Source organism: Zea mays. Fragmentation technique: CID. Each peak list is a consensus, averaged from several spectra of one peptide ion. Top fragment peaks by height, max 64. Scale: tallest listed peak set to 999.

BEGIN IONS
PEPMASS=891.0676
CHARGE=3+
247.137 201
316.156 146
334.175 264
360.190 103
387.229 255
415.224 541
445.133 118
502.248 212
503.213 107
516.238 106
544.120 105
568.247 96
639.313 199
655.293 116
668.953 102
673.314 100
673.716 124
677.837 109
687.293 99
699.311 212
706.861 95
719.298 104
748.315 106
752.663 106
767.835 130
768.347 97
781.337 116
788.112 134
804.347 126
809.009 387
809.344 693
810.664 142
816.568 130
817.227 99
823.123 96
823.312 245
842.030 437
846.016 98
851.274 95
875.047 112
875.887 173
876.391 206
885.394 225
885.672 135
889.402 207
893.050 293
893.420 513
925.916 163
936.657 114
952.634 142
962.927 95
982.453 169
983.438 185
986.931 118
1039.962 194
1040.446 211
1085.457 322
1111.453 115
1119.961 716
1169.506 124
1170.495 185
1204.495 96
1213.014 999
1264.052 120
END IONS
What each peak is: y20²⁺ at 1213.014, y18²⁺ at 1119.961, y20³⁺ M+1 at 809.344, b4-H2O at 415.224, y21³⁺ at 842.030, y20³⁺ at 809.009, b18²⁺ at 1085.457, b3 at 334.175, precursor-NH3³⁺ at 885.394, y4 at 502.248, y11²⁺ at 699.311, y17²⁺ M+1 at 1040.446, y7 at 889.402, y14²⁺ M+1 at 876.391, b2 at 247.137, y5 at 639.313, y17²⁺ at 1039.962, y14²⁺ at 875.887, y16²⁺ at 982.453, b3-H2O at 316.156, y12²⁺ at 767.835, b7-H2O at 804.347, y19²⁺ at 1169.506, y18-NH3²⁺ at 1111.453, b12²⁺ at 687.293, y12²⁺ M+1 at 768.347, y20-NH3²⁺ at 1204.495
Putative peptide: FVSVC[+57.0215]DNVSQ[+0.9840]HVFFDSYHPTER 0.55; FVSVC[+57.0215]DN[+0.9840]VSQHVFFDSYHPTER 0.40